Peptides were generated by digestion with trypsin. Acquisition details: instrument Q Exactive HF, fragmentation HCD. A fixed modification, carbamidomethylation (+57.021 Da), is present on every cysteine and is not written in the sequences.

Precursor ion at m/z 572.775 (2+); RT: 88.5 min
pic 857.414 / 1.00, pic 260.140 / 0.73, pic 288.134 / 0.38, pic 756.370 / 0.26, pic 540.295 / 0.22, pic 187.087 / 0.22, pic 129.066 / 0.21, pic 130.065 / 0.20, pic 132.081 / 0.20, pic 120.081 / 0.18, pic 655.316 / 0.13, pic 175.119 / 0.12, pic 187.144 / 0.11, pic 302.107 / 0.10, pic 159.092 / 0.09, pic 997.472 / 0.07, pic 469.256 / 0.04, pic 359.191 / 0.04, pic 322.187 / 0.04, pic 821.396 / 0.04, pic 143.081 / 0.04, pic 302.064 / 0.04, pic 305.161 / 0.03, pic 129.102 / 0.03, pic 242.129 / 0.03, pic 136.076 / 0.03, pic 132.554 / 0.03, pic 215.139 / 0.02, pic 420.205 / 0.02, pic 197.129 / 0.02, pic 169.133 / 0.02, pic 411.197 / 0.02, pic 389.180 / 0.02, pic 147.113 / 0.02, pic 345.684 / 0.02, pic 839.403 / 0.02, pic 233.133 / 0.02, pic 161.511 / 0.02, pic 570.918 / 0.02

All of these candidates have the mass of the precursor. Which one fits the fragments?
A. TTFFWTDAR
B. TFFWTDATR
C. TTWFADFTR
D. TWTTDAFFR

D

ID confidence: 99%
Fragment assignments: 175.119 y1, 322.187 y2, 469.256 y3, 540.295 y4, 655.316 y5, 756.370 y6, 857.414 y7, 288.134 b2, 389.180 b3, 305.161 y2-NH3, 839.403 y7-H2O, 420.205 y7-H2O^2, 260.140 a2, 120.081 Imm-F, 159.092 Imm-W